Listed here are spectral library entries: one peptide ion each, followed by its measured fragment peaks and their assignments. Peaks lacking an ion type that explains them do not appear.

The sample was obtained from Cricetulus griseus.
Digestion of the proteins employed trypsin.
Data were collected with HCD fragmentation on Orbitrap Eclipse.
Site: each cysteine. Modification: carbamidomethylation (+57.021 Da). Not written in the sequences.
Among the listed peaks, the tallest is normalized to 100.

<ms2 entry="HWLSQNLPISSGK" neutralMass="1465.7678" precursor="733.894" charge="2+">
<x>129.1022 130.0862 147.1127 159.0916 186.1237 204.1343 291.1665 296.1509 298.1765 324.1459 378.1990 419.2195 437.2292 440.2277 443.2257 506.2510 524.2627 570.3257 588.3364 634.3124 652.3207 665.3630 701.4202 724.8869 725.3853 766.3646 815.4634 851.4533 861.4402 862.4257 879.4487 926.4948 943.5217 1012.5411 1030.5543 1061.5919 1089.5851 1143.6383 1329.7167</x>
<rel_int>14 4 10 13 5 12 19 60 4 100 40 23 17 5 5 4 4 6 88 4 5 8 10 18 19 16 13 8 5 5 39 4 8 4 59 4 13 90 26</rel_int>
<assignment>"y1-H2O" "y1-NH3" "y1" "W immonium" "y2-H2O" "y2" "y3" "a2" "internal-PIS" "b2" "y4" "b3-H2O" "b3" "b7 2+" "internal-LSQN" "b4-H2O" "b4" "y6-H2O" "y6" "b5-H2O" "b5" "y12 2+" "y7" "precursor-H2O 2+" "precursor-NH3 2+" "b6" "y8" "a7" "b7-H2O" "b7-NH3" "b7" "y9-NH3" "y9" "y10-H2O" "y10" "a9" "b9" "y11" "y12"</assignment>
</ms2>
Est. probability: 99%

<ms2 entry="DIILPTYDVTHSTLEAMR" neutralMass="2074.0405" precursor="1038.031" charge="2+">
<x>175.1190 199.1079 199.1805 201.1235 227.1756 229.1185 314.2079 342.2028 377.1975 455.2871 477.1986 506.2399 576.2672 619.3260 711.8383 712.3408 720.3728 762.3623 801.8840 802.3859 807.4038 810.8892 811.3904 858.4266 867.4307 867.9324 923.9730 924.4745 944.4630 1045.5105 1144.5784 1259.6058 1422.6682 1523.7179 1602.7601 1603.7540 1620.7684 1733.8531</x>
<rel_int>8 3 3 20 2 66 3 77 6 7 11 3 4 2 4 5 3 4 5 6 13 57 65 3 19 24 3 5 11 18 11 13 8 9 5 7 100 8</rel_int>
<assignment>"y1" "internal-PT" "internal-II-CO" "a2" "internal-II" "b2" "a3" "b3" "y3" "b4" "internal-PTYD" "y4" "internal-PTYDV" "y5" "y12 2+" "y12 2+ isotope" "y6" "y13 2+" "y14-H2O 2+" "y14-H2O 2+ isotope" "y7" "y14 2+" "y14 2+ isotope" "y15-H2O 2+" "y15 2+" "y15 2+ isotope" "y16 2+" "y16 2+ isotope" "y8" "y9" "y10" "y11" "y12" "y13" "y14-H2O" "y14-NH3" "y14" "y15"</assignment>
</ms2>
Est. probability: 99%

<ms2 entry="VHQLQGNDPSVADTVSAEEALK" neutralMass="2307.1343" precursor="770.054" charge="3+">
<x>167.0817 185.0923 217.0822 237.1350 260.1974 270.1089 287.0993 288.1196 331.2348 365.1940 415.1581 438.2044 446.7180 460.2773 470.2257 478.2782 529.7559 538.7615 579.2900 588.2949 589.3192 606.3373 623.8139 660.3578 663.3585 708.8654 722.8459 731.8517 747.3899 777.4019 846.4583 875.4045 892.4288 947.5054 1044.5220 1058.5034 1062.5330 1076.5144 1115.5594 1133.5706 1157.5697 1175.5823 1232.6384 1246.6185 1319.6704</x>
<rel_int>9 7 5 16 9 6 6 9 8 19 4 5 12 12 10 14 24 9 15 7 13 26 5 22 5 9 8 9 100 15 40 11 69 31 10 39 63 22 18 81 6 14 11 5 7</rel_int>
<assignment>"internal-PS-H2O" "internal-PS" "internal-DT" "b2" "y2" "internal-ADT-H2O" "internal-GND" "internal-ADT" "y3" "b3" "internal-QGND" "b8-NH3 2+" "b8 2+" "y4" "internal-PSVAD" "b4" "b10-H2O 2+" "b10 2+" "b11-H2O 2+" "b11 2+" "y5" "b5" "b12 2+" "y6" "b6" "y14 2+" "b14-H2O 2+" "b14 2+" "y7" "b7" "y8" "b8-NH3" "b8" "y9" "y10-H2O" "b10-H2O" "y10" "b10" "y11-H2O" "y11" "b11-H2O" "b11" "y12" "b12" "y13"</assignment>
</ms2>
Est. probability: 99%

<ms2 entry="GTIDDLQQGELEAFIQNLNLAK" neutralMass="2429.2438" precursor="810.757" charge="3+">
<x>218.1503 228.1350 229.1187 242.1502 243.1343 254.1503 331.2349 357.1775 445.2774 457.2775 484.2046 502.2141 558.3615 597.2886 615.2991 672.4044 725.3470 743.3570 783.4366 800.4627 871.4162 913.5461 1039.4686 1057.4790 1060.6140 1131.6520 1152.5510 1170.5625 1260.6912 1299.6039 1352.6322 1370.6404 1373.7787 1517.7032</x>
<rel_int>22 8 12 13 16 16 13 54 30 16 13 14 15 13 16 58 9 18 38 100 15 82 12 26 51 36 8 13 18 14 12 27 9 8</rel_int>
<assignment>"y2" "internal-NL" "internal-ID" "internal-LQ" "internal-EL" "b3-H2O" "y3" "internal-DLQ" "y4" "y8 2+" "b5-H2O" "b5" "y5" "b6-H2O" "b6" "y6" "b7-H2O" "b7" "y7-NH3" "y7" "b8" "y8" "b10-H2O" "b10" "y9" "y10" "b11-H2O" "b11" "y11" "b12" "b13-H2O" "b13" "y12" "b14"</assignment>
</ms2>
Est. probability: 99%

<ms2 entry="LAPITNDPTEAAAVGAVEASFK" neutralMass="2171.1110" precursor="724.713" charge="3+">
<x>157.1335 171.1128 183.1492 185.1285 211.1442 228.1344 282.1815 294.1815 367.2710 381.2140 395.2661 399.1881 452.2511 454.2485 470.2252 496.3137 541.2630 581.2943 610.3572 680.3624 751.3997 790.4117 808.4211 905.4749 907.4895 923.4843 978.5268 1049.5640 1052.5277 1120.6021 1123.5647 1194.6021 1249.6332 1265.6392</x>
<rel_int>3 2 4 5 2 3 3 5 2 8 4 2 9 3 21 2 20 12 3 15 20 2 100 2 31 2 21 8 9 4 9 6 2 12</rel_int>
<assignment>"a2" "internal-AV" "internal-PI-CO" "b2" "internal-PI" "internal-AVG" "b3" "y2" "a4" "y3" "b4" "internal-PTEA" "y4" "y9 2+" "internal-PTEAA" "b5" "internal-PITND" "y5" "b6" "y6" "y7" "y8-H2O" "y8" "b9-H2O" "y9" "b9" "y10" "y11" "b10" "y12" "b11" "b12" "y13" "b13"</assignment>
</ms2>
Est. probability: 99%

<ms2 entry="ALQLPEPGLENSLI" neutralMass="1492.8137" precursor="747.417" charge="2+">
<x>132.1019 157.1336 173.1284 185.1285 201.1234 214.1552 227.1027 242.1501 245.1861 268.1658 285.1924 313.1874 315.1664 340.1869 381.1774 397.2088 398.2766 426.2715 468.2454 494.2616 511.2515 523.3243 598.2841 623.3047 624.3729 652.3672 824.4550 842.4620 919.5298 1048.5663 1050.5465 1068.5577 1162.6085 1181.6415 1231.6313 1249.6404 1362.7283</x>
<rel_int>4 8 4 14 4 4 5 10 9 4 2 100 3 4 3 10 7 34 4 4 10 3 10 7 2 13 3 56 6 5 5 28 2 4 11 13 2</rel_int>
<assignment>"y1" "a2" "internal-SL-CO" "b2" "internal-SL" "internal-LQ-CO" "internal-PE" "internal-LQ" "y2" "internal-PGL" "a3" "b3" "internal-NSL" "internal-LPE" "internal-PEPG" "internal-EPGL" "a4" "b4" "internal-QLPE" "internal-PEPGL" "internal-PGLEN" "b5" "internal-PGLENS" "internal-PEPGLE" "a6" "b6" "y8-H2O" "y8" "b9" "b10" "y10-H2O" "y10" "b11" "y11" "b12-H2O" "b12" "b13"</assignment>
</ms2>
Est. probability: 99%